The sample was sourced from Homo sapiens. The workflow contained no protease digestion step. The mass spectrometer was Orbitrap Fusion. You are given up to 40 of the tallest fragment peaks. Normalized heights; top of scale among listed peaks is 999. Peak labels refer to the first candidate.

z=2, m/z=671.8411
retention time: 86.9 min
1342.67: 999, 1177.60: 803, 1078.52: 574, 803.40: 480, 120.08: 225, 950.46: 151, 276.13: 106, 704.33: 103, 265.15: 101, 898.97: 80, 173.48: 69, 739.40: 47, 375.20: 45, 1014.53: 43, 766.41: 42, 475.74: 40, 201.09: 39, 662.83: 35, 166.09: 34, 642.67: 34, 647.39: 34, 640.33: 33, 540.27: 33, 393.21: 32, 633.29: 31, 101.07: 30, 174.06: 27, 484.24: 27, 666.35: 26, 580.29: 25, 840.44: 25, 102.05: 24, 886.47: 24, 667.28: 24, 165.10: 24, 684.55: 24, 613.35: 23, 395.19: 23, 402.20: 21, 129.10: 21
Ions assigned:
101.07 → immonium Q
102.05 → immonium E
120.08 → immonium F
166.09 → y1
201.09 → EA internal
265.15 → y2
276.13 → b2
375.20 → y3-H2O
393.21 → y3
402.20 → b7(2+)
475.74 → b8(2+)
580.29 → b10-H2O(2+)
633.29 → b5
640.33 → b6-CH4SO
662.83 → precursor-H2O(2+)
704.33 → b6
739.40 → b7-CH4SO
803.40 → b7
886.47 → b8-CH4SO
950.46 → b8
1014.53 → b9-CH4SO
1078.52 → b9
1177.60 → b10
1342.67 → precursor
Best candidate: KM[Oxidation]LDEAVFQVF 0.99
Modified residues: oxidation on M2
Formula: C62H95N13O18S
Mass error: +2.8 ppm
Intensity explained: 88%
Backbone bonds with an ion: 7 of 10
Organism: Homo sapiens